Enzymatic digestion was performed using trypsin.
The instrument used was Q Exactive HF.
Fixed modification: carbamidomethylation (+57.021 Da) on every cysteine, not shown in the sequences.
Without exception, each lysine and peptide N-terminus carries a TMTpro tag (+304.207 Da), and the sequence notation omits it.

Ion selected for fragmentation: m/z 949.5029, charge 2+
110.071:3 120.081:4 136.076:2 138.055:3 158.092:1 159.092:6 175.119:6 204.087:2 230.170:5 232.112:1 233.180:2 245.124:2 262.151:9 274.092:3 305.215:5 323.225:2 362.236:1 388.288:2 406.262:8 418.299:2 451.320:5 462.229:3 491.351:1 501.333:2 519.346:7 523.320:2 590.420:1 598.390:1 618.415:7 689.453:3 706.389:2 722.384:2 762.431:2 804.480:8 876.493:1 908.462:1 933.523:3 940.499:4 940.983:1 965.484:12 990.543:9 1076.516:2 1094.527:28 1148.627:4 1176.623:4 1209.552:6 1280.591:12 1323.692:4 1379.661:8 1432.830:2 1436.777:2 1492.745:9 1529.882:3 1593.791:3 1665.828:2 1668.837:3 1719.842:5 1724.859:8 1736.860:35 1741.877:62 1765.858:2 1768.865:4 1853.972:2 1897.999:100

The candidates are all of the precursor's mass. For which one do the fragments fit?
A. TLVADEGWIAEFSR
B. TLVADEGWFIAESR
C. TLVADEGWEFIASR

Option: B; peptide: TLVADEGWFIAESR.

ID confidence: confident
Explained peaks:
- Imm-F, 120.081
- y1-NH3, 158.092
- Imm-W, 159.092
- y1, 175.119
- y2-NH3, 245.124
- y2, 262.151
- whole tag, 305.215
- b1, 406.262
- y4, 462.229
- a2, 491.351
- b2-H2O, 501.333
- b2, 519.346
- a3, 590.420
- b3, 618.415
- b4, 689.453
- y6, 722.384
- b5, 804.480
- y7, 908.462
- b6, 933.523
- p-H2O²⁺, 940.499
- p-NH3²⁺, 940.983
- y8, 965.484
- b7, 990.543
- y9-H2O, 1076.516
- y9, 1094.527
- a8, 1148.627
- b8, 1176.623
- y10, 1209.552
- y11, 1280.591
- b9, 1323.692
- y12, 1379.661
- b10, 1436.777
- y13, 1492.745
- p, 1897.999